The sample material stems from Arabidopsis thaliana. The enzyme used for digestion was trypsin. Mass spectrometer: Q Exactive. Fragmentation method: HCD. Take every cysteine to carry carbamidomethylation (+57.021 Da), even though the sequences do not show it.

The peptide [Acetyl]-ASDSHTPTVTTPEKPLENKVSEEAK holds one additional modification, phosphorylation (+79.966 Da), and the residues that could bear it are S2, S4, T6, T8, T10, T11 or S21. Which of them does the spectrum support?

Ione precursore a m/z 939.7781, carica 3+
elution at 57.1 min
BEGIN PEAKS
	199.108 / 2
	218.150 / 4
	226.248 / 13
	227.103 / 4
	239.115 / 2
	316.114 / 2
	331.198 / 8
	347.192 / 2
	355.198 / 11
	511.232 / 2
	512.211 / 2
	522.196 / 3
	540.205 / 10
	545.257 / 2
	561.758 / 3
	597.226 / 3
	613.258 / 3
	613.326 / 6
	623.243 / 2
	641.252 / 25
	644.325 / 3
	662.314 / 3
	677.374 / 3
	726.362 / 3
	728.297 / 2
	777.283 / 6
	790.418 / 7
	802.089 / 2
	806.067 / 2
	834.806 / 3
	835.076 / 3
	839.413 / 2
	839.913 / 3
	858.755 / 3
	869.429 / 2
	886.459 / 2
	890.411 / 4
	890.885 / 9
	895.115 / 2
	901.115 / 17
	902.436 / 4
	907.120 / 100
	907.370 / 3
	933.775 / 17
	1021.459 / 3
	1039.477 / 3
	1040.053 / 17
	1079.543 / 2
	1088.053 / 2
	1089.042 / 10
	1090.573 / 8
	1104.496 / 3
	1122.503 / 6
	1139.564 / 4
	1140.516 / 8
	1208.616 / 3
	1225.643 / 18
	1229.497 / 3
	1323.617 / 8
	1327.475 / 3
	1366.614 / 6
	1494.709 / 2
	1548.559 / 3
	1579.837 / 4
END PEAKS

Supporting ion data: b11 at 1140.516, y11 at 1323.617 and b13 at 1366.614. Fit: S21, not T11. The signal assigned to b11 at 1140.516, y11 at 1323.617 and b13 at 1366.614 is compatible with S21 and not with T10. S21 fits b11 at 1140.516, y11 at 1323.617 and b13 at 1366.614; the alternative, T8, fails to. The site is S21: [Acetyl]-ASDSHTPTVTTPEKPLENKVS[Phospho]EEAK.

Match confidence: almost certain, 99%
Fragment assignments: 218.150 y2, 347.192 y3, 1323.617 y11, 662.314 y11^2, 726.362 y12^2, 839.413 y14^2, 1089.042 y19^2, 1139.564 y20^2, 316.114 b3, 540.205 b5, 641.252 b6, 1039.477 b10, 1140.516 b11, 1366.614 b13, 1494.709 b14, 1088.053 b20^2, 545.257 y5-H3PO4, 644.325 y6-H3PO4, 886.459 y8-H3PO4, 1225.643 y11-H3PO4, 613.326 y11-H3PO4^2, 677.374 y12-H3PO4^2, 1579.837 y14-H3PO4, 790.418 y14-H3PO4^2, 1040.053 y19-H3PO4^2, 1090.573 y20-H3PO4^2, 522.196 b5-H2O, 623.243 b6-H2O, 1021.459 b10-H2O, 511.232 b10-H2O^2, 1122.503 b11-H2O, 561.758 b11-H2O^2, 1079.543 b20-NH3^2, 512.211 a5, 613.258 a6, 907.120 precursor-H3PO4^3, 933.775 precursor-H2O^3, 199.108 int(TP), 227.103 int(PE), 239.115 int(HT), 355.198 int(PEK), 839.913 y14^2 iso1